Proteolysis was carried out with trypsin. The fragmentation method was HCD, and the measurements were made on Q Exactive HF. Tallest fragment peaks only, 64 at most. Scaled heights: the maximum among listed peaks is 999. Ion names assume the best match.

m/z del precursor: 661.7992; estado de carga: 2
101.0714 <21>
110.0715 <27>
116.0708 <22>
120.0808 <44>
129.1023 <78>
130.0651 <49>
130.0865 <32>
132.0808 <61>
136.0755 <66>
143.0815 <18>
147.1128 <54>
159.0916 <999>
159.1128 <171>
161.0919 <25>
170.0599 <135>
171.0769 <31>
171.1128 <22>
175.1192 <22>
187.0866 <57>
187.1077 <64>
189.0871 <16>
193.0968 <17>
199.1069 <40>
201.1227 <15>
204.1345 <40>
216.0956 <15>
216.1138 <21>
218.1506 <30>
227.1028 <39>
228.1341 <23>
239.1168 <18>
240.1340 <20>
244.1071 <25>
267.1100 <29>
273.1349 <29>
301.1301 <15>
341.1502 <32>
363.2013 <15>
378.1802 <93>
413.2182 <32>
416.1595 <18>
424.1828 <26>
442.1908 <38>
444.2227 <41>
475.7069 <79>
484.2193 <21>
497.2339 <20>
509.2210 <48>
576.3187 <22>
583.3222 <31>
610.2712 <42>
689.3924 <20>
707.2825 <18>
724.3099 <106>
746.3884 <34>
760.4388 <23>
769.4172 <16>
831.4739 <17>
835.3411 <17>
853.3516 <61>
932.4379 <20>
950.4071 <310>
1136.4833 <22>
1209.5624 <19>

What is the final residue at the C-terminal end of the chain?
Lysine [K].

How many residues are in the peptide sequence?
The peptide has 11 residues.

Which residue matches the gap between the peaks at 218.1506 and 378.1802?
The step is 160.0296; cysteine (C) with carbamidomethylation has residue mass 160.0306 and matches it.

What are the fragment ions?
- y1-18, 129.1023
- y1-17, 130.0865
- y1, 147.1128
- imm. W, 159.0916
- a2, 159.1128
- b2, 187.1077
- internal-PE-28, 199.1069
- y2-17, 201.1227
- internal-NT, 216.0956
- y2, 218.1506
- internal-PE, 227.1028
- y3, 378.1802
- internal-PENT, 442.1908
- y8^2, 475.7069
- y4, 509.2210
- y5, 610.2712
- y6-17, 707.2825
- y6, 724.3099
- y7-18, 835.3411
- y7, 853.3516
- y8, 950.4071
- y9, 1136.4833

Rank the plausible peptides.
SVWPENTMC(cam)AK
Estimated confidence: high, 99%

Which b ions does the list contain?
b2.

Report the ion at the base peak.
It is imm. W at m/z 159.0916: the immonium ion of tryptophan.

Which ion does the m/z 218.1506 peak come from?
What appears at m/z 218.1506 is y2, namely the last 2 residues (AK), charge 1+.